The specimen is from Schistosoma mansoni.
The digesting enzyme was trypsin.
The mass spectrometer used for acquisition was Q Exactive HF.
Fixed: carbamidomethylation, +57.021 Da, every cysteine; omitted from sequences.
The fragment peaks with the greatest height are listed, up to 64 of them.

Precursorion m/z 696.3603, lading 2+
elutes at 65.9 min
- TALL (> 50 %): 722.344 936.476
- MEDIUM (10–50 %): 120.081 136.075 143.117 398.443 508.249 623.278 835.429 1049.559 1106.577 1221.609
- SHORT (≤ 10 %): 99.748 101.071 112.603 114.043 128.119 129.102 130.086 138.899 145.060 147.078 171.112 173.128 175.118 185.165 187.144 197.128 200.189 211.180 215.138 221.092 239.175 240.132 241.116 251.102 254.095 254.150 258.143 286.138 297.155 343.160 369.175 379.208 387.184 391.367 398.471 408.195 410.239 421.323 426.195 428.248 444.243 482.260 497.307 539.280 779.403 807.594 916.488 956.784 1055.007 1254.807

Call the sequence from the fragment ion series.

Converting the precursor at m/z 696.3603 (2+) to neutral mass gives 1390.706 Da.

y fragments, read from the C-terminus, starting with one water and one proton (19.018):
y1 175.118: +156.100 = R
y3 379.208: +204.090 = a mass that would fit F + G
y4 508.249: +129.041 = E
y5 623.278: +115.029 = D
y6 722.344: +99.066 = V
y7 835.429: +113.085 = L/I
y8 936.476: +101.047 = T
y9 1049.559: +113.083 = L/I
y10 1106.577: +57.018 = G
y11 1221.609: +115.032 = a gap consistent with D
Gap from the last y ion to MH+: 170.10 = a mass that would fit A + V, or G + L/I

With a proton (1.007) as the starting point, the b ladder from the N-terminus reads:
b2 171.112: +170.105 = a mass that would fit A + V, or G + L/I
b3 286.138: +115.026 = a gap consistent with D
b4 343.160: +57.022 = G

These singly charged ions give only part of the sequence: [170.105 Da][115.026 Da]GLTLVDE[204.090 Da]R. L is written for L/I.

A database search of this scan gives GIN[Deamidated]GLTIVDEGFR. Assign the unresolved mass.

- GI: calculated 170.106, observed 170.105
- N[Deamidated]: calculated 115.027, observed 115.026
- GF: calculated 204.090, observed 204.090
Whole peptide: calculated 1390.709 Da, measured 1390.706.

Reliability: firm
Marked peaks: y1 +R = 175.118; y3 +GF = 379.208; y4 +E = 508.249; y5 +D = 623.278; y6 +V = 722.344; y7 +I = 835.429; y8 +T = 936.476; y9 +L = 1049.559; y10 +G = 1106.577; y11 +N[Deamidated] = 1221.609; b2 +GI = 171.112; b3 +N[Deamidated] = 286.138; b4 +G = 343.160; b6-H2O = 539.280; a2 = 143.117; a3 = 258.143; internal LT-CO = 187.144; internal LT-H2O = 197.128; internal LT = 215.138; internal N[Deamidated]GLT = 387.184; imm(F) = 120.081